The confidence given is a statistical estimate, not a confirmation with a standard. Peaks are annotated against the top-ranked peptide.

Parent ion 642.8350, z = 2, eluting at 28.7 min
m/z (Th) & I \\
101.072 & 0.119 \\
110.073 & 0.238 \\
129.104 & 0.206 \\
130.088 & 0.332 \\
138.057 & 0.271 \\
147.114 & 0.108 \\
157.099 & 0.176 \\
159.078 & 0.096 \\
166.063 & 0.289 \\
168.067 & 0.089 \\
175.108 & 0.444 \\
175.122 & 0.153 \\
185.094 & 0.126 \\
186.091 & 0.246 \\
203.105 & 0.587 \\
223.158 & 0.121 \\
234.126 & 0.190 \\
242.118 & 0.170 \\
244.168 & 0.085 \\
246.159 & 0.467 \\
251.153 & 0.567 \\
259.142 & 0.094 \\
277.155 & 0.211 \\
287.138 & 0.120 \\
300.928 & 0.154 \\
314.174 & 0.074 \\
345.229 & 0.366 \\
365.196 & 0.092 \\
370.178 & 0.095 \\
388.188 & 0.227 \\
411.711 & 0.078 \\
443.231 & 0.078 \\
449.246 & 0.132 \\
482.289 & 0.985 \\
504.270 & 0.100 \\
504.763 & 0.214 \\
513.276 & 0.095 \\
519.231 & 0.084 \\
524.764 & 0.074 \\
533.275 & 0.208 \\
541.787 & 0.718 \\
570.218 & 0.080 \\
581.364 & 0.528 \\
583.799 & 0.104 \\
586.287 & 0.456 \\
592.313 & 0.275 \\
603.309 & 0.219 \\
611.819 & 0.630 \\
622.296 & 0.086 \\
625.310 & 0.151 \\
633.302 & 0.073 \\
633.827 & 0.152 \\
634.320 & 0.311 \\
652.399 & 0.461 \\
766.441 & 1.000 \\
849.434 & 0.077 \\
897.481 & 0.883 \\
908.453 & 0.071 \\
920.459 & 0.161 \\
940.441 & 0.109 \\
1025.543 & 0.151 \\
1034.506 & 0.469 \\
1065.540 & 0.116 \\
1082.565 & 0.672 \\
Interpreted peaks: 175.122 [y(1) +R]; 246.159 [y(2) +A]; 345.229 [y(3) +V]; 482.289 [y(4) +H]; 581.364 [y(5) +V]; 652.399 [y(6) +A]; 766.441 [y(7) +N]; 897.481 [y(8) +M]; 449.246 [y(8) 2+]; 1025.543 [y(9) +Q]; 513.276 [y(9) 2+]; 1082.565 [y(10) +G]; 541.787 [y(10) 2+]; 592.313 [y(11) 2+ +T]; 203.105 [b(2) +TT]; 388.188 [b(4) +GQ]; 519.231 [b(5) +M]; 940.441 [b(9)]; 504.763 [y(9)-NH3 2+]; 1065.540 [y(10)-NH3]; 533.275 [y(10)-NH3 2+]; 583.799 [y(11)-NH3 2+]; 185.094 [b(2)-H2O]; 242.118 [b(3)-H2O]; 370.178 [b(4)-H2O]; 175.108 [a(2)]; 633.827 [precursor-H2O 2+]; 634.320 [precursor-NH3 2+]; 159.078 [int(TG)]; 186.091 [int(GQ)]; 287.138 [int(TGQ)]; 101.072 [immonium Q]; 110.073 [immonium H]
Possible identities:
- TTGQMNAVHVAR (near certain)
Molecular formula: C52H89N19O17S
Theoretical neutral mass: 1283.6405 Da
Precursor mass error: +11.7 ppm
Intensity explained: 65%
Backbone bonds with an ion: 11 of 11
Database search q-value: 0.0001
Observed mass: 1283.655 Da
Residues the ladder does not order: none

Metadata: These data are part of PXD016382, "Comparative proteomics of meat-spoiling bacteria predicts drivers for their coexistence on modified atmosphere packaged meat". The sample: material: bacterial cells; medium: meat simulation medium; time: exponential growth phase. The digest was prepared with trypsin. Spectra were recorded on Q Exactive HF-X using HCD fragmentation.